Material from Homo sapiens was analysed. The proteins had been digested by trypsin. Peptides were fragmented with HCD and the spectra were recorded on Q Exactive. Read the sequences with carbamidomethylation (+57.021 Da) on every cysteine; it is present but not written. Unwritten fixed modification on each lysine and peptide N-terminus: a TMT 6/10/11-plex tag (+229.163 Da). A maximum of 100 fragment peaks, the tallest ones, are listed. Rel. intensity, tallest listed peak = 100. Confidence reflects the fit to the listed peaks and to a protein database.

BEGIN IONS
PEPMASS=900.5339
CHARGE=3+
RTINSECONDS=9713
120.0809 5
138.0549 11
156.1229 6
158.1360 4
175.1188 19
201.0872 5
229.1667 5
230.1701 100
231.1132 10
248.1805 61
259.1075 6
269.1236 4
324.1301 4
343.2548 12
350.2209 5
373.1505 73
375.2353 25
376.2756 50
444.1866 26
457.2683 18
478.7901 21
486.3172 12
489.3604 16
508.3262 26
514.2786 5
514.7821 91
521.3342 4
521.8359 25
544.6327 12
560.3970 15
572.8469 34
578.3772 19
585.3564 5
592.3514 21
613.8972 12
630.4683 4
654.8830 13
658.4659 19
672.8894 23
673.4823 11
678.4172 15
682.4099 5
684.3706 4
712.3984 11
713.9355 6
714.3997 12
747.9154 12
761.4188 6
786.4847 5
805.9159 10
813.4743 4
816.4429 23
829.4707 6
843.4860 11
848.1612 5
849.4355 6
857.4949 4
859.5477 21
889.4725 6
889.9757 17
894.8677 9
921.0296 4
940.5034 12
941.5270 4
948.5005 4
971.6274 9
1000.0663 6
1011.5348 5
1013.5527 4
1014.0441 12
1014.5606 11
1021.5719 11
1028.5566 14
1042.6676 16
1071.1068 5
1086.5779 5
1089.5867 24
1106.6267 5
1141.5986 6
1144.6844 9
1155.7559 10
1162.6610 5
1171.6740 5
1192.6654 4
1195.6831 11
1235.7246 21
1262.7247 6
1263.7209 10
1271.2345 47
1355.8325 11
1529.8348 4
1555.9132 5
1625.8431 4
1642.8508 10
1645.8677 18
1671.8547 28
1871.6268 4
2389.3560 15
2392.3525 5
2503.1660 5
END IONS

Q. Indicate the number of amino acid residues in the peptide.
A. Its length is 19 residues.

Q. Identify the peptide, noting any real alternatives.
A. AKLEAAIAEAEERGELALK - near certain

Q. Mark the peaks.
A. 230.1701 = whole tag, 376.2756 = y1, 572.8469 = y8²⁺, 508.3262 = y7²⁺, 521.8359 = b6²⁺, 672.8894 = y10²⁺, 859.5477 = y6, 658.4659 = b2, 578.3772 = b7²⁺, 1042.6676 = b6, 489.3604 = y2, 560.3970 = y3, 678.4172 = b9²⁺, 486.3172 = b5²⁺, 613.8972 = b8²⁺, 673.4823 = y4, 1021.5719 = y17²⁺, 1355.8325 = b9, 1155.7559 = b7, 971.6274 = b5, 894.8677 = parent-NH3³⁺, 1144.6844 = y8, 829.4707 = y13²⁺, 713.9355 = b10²⁺, 1162.6610 = b18²⁺, 1555.9132 = b11, 630.4683 = a2, 921.0296 = b13²⁺
Probably mixed in: GGLQEVAEQLELER (2+, m/z 900.49): 175.1188 = y1, 585.3564 = b4, 714.3997 = b5, 1013.5527 = b8, 1086.5779 = y9, 1141.5986 = b9